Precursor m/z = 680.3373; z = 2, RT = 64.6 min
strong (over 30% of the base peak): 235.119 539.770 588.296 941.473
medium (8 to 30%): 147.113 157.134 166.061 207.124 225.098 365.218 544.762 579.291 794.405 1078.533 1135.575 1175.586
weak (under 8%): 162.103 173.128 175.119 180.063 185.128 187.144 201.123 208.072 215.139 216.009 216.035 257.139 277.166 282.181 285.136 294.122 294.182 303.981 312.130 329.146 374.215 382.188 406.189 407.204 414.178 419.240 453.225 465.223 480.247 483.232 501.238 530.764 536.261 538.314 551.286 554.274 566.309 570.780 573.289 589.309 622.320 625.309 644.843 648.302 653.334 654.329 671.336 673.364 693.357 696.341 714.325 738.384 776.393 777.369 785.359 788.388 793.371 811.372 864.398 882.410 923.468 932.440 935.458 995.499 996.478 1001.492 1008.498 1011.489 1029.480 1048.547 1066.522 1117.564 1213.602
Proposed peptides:
- SHSIFDGLEGAAR: 90%
PTMs: none
Calculated monoisotopic mass: 1358.6579 Da
Precursor mass error: +1.6 ppm
Bonds covered: 7 of 12
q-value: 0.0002
Protein match: U5 small nuclear ribonucleoprotein TSSC4 (TSSC4, Q1LZD3)
Residues: 89-101
Organism: Bos taurus
Residues the ladder does not order: S1-H2, G7-E9, G10-A12
Fragment matches: 175.119 [y1], 374.215 [y4], 673.364 [y7], 788.388 [y8], 935.458 [y9], 1048.547 [y10], 1135.575 [y11], 225.098 [b2], 312.130 [b3], 1117.564 [y11-H2O], 294.122 [b3-H2O], 407.204 [b4-H2O], 554.274 [b5-H2O], 671.336 [p-H2O++]

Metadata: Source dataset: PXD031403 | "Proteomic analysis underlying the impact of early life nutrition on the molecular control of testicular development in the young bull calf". The sample was sourced from Bos taurus. Sample conditions: material: testes parenchyma. Digested with trypsin. Instrument: Q Exactive; fragmentation: HCD.